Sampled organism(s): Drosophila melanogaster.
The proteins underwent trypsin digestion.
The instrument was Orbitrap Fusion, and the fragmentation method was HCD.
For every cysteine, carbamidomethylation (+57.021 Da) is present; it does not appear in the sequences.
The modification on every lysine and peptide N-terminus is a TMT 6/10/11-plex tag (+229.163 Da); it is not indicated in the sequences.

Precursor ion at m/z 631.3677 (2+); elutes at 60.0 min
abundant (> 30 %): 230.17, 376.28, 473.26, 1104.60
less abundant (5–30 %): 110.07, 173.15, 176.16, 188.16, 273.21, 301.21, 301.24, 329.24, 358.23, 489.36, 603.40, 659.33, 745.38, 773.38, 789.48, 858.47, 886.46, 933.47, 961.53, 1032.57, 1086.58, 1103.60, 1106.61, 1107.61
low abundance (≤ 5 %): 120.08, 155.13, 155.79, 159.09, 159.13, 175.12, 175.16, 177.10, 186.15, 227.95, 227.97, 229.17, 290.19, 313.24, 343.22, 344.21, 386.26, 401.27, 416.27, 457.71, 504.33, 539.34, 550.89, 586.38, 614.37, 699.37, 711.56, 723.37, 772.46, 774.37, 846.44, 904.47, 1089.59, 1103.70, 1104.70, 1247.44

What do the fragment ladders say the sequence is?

The precursor is at m/z 631.3677, its charge is 2+, and its neutral mass is 1260.721 Da.

The y ions, taken from the C-terminus, build up from water plus a proton (19.018):
y1 376.28: +357.26 = K(+229.16)
y2 489.36: +113.08 = L/I
y3 603.40: +114.04 = N
y4 789.48: +186.08 = W
y6 961.53: +172.05 = a gap that fits D + G (order open)
Last y -> MH+ (whole peptide): 300.20 = A with the terminal +229.16

Reading from the N-terminal end, the b series starts at a proton (1.007):
b1 301.21: +300.20 = A with the terminal +229.16
b2 358.23: +57.02 = G
b3 473.26: +115.03 = D
b4 659.33: +186.07 = W
b5 773.38: +114.05 = N
b6 886.46: +113.08 = L/I
From the final b ion to the full peptide (MH+, water subtracted): 357.26 = K(+229.16)

Answer: the peptide is AGDWNLK, with calculated mass 1260.723 Da. Telling L from I takes more than these masses.

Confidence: 99%
Fragment ions: {"imm W": 159.09, "tag ion": 230.17, "a1": 273.21, "b1": 301.21, "b2": 358.23, "y1": 376.28, "b3": 473.26, "y2": 489.36, "y3-NH3": 586.38, "y3": 603.40, "b4": 659.33, "a5": 745.38, "y4-NH3": 772.46, "b5": 773.38, "y4": 789.48, "a6": 858.47, "b6": 886.46, "y6": 961.53}